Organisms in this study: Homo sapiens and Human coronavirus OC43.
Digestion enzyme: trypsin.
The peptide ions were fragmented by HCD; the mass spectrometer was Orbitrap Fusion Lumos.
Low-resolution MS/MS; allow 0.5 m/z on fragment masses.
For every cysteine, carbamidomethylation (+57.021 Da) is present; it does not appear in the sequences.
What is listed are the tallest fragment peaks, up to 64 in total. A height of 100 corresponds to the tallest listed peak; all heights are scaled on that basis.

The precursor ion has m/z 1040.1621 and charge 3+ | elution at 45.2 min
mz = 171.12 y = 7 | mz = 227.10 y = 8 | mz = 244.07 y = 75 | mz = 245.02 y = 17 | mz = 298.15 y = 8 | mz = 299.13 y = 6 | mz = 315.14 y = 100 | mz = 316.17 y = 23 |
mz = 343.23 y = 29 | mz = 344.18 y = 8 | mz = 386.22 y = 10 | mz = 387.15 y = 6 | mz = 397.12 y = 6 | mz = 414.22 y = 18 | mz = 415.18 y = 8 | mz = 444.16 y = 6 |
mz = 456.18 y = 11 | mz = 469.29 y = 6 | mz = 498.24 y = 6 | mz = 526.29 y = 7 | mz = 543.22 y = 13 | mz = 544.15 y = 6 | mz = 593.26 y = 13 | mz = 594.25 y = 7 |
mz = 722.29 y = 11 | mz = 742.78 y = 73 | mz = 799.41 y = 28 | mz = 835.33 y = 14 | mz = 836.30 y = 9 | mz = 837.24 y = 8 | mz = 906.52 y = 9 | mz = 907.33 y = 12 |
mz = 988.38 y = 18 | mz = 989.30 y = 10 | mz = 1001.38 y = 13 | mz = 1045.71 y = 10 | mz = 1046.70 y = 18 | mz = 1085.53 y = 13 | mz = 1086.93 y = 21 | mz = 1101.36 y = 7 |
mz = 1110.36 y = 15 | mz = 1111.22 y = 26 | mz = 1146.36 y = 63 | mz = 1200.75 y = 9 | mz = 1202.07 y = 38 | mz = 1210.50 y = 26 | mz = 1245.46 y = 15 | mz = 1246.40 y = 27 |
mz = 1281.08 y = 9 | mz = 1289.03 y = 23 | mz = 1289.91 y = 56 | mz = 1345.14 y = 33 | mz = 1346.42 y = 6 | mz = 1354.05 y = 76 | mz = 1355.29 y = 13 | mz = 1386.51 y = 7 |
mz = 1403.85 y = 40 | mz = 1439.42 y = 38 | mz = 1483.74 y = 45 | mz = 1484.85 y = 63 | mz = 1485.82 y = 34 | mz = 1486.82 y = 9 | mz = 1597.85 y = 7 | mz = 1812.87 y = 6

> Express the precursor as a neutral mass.
Subtract 1.00728 from the m/z and multiply the result by 3: 3117.464 Da.

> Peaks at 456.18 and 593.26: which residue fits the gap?
The distance between the peaks is 137.08, which fits the residue mass of histidine (H), 137.06.

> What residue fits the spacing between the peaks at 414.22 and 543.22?
A gap of 129.00 fits glutamate (E), residue mass 129.04.

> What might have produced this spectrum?
- DQAVESAQAEDYSQLPGEDHILEHLPAR [99%]

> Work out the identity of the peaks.
315.14 -> b3 | 244.07 -> b2 | 742.78 -> y13 2+ | 1483.74 -> y13 | 343.23 -> y3 | 799.41 -> y14 2+ | 1289.03 -> y23 2+ | 414.22 -> b4 | 988.38 -> y17 2+ | 1245.46 -> y22 2+ | 1110.36 -> y19 2+ | 835.33 -> y7 | 543.22 -> b5 | 1085.53 -> y9 | 593.26 -> y5 | 456.18 -> y4 | 722.29 -> y6 | 1045.71 -> y18 2+ | 386.22 -> a4 | 836.30 -> y7 M+1 | 1200.75 -> y10 or y21-H2O 2+ | 906.52 -> y16 2+ | 298.15 -> b3-NH3 | 227.10 -> b2-NH3 | 526.29 -> b5-NH3 | 544.15 -> b5 M+1 | 397.12 -> b4-NH3

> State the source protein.
Patatin-like phospholipase domain-containing protein 2 (PNPLA2, Q96AD5, Homo sapiens), residues 276 to 303.